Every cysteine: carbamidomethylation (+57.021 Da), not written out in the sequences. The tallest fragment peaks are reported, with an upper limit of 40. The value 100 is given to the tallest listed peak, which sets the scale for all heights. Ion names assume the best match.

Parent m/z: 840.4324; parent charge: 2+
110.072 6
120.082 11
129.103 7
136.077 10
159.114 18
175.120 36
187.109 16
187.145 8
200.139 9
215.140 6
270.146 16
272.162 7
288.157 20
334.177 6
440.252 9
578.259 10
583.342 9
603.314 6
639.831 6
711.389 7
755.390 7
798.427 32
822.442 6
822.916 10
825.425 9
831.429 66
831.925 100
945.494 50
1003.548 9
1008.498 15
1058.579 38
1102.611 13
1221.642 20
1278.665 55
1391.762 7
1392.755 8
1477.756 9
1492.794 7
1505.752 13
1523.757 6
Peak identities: no ion series assigned
Top hit: unknown
Observed mass: 1678.850 Da

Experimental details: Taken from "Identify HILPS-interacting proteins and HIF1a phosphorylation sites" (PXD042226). Sample source (organism): Homo sapiens. The sample: material: RNA pull-down eluate; treatment: bait: biotinylated sense HILPS RNA. Enzyme used for proteolysis: trypsin. Instrument and fragmentation method: Q Exactive, HCD.